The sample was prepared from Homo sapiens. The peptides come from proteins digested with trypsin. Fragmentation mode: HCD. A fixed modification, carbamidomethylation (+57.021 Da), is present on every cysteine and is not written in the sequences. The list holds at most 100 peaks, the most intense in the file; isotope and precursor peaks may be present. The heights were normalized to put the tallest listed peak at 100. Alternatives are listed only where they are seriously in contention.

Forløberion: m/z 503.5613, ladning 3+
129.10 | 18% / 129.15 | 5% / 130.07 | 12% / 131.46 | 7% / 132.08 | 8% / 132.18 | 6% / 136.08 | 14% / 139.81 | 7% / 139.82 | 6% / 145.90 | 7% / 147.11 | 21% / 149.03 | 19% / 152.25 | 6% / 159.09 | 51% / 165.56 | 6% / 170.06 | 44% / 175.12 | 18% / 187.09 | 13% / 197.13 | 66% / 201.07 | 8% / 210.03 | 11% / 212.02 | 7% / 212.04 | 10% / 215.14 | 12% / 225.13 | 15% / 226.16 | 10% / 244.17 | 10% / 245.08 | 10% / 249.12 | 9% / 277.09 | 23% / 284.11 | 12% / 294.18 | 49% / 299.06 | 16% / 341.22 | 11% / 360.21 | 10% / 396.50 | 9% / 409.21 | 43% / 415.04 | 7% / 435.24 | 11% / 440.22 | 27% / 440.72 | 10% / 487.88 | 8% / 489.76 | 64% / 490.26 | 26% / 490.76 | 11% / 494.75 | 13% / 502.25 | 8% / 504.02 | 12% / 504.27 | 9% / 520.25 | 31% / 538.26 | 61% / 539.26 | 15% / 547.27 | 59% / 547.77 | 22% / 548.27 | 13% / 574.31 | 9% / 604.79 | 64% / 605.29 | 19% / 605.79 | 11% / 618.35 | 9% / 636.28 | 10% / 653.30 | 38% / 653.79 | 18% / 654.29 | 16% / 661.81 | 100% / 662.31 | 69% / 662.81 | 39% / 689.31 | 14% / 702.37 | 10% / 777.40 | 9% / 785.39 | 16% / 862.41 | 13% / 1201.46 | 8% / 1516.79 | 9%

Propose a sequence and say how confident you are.
* WNDDVCQRPYR: firm, 99%

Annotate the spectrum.
ion	m/z
imm(Y)	136.08
imm(W)	159.09
y1	175.12
b2-NH3	284.11
y5^2+	360.21
y3	435.24
y6^2+	440.22
y6^2+ M+1	440.72
y7^2+	489.76
y7^2+ M+1	490.26
y7^2+ M+2	490.76
y8^2+	547.27
y8^2+ M+1	547.77
y9^2+	604.79
y9^2+ M+1	605.29
y9^2+ M+2	605.79
y10-NH3^2+	653.30
y10^2+	661.81
y10^2+ M+1	662.31
y10^2+ M+2	662.81
y5-NH3	702.37
y6-NH3	862.41

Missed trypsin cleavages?
There are none.

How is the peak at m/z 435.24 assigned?
The peak at m/z 435.24 is assigned to y3, which represents the last 3 residues (PYR), charge 1+.